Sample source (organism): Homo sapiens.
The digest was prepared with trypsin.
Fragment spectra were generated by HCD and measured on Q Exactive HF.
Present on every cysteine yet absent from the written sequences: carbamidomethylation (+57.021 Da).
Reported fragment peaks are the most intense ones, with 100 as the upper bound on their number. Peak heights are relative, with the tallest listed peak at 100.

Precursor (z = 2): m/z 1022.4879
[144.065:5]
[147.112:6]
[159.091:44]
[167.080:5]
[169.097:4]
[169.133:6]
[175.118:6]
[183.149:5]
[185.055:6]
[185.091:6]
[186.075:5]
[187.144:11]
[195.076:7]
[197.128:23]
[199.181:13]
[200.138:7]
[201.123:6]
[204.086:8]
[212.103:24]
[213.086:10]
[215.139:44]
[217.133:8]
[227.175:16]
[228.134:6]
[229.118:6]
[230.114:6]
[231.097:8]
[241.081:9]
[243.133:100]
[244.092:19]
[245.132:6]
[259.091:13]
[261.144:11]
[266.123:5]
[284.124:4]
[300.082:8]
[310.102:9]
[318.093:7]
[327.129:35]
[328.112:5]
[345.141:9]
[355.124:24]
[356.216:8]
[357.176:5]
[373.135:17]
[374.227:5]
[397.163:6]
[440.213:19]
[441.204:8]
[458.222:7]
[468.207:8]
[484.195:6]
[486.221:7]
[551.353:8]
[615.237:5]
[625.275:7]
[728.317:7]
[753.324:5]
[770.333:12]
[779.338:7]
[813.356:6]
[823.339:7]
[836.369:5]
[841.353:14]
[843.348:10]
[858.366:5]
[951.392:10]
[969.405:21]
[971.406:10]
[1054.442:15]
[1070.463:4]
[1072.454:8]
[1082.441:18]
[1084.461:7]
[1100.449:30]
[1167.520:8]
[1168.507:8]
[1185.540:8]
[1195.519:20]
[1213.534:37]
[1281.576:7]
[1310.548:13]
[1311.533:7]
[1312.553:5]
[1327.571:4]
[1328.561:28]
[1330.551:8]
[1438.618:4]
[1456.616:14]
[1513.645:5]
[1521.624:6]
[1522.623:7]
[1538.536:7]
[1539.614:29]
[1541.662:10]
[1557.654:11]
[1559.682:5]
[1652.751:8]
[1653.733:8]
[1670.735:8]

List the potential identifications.
EENLSMHQMLDQTLLEL (0.99)

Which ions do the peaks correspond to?
261.14  y(2)+
374.23  y(3)+
259.09  b(2)+
373.14  b(3)+
486.22  b(4)+
841.35  b(7)+
969.41  b(8)+
1100.45  b(9)+
1213.53  b(10)+
1328.56  b(11)+
1456.62  b(12)+
1557.65  b(13)+
779.34  b(13)++
1670.74  b(14)+
243.13  y(2)-H2O+
356.22  y(3)-H2O+
241.08  b(2)-H2O+
355.12  b(3)-H2O+
468.21  b(4)-H2O+
823.34  b(7)-H2O+
951.39  b(8)-H2O+
1082.44  b(9)-H2O+
1195.52  b(10)-H2O+
1310.55  b(11)-H2O+
1311.53  b(11)-NH3+
1438.62  b(12)-H2O+
770.33  b(13)-H2O++
1652.75  b(14)-H2O+
1653.73  b(14)-NH3+
231.10  a(2)+
345.14  a(3)+
458.22  a(4)+
813.36  a(7)+
1072.45  a(9)+
1185.54  a(10)+
187.14  internal-TL-CO
197.13  internal-TL-H2O
199.18  internal-LL-CO
200.14  internal-NL-CO
201.12  internal-LS
212.10  internal-QT-H2O
215.14  internal-TL
227.18  internal-LL
228.13  internal-NL
229.12  internal-LD
230.11  internal-QT
244.09  internal-EN
245.13  internal-ML
266.12  internal-HQ
357.18  internal-ENL
397.16  internal-MHQ
484.20  internal-SMHQ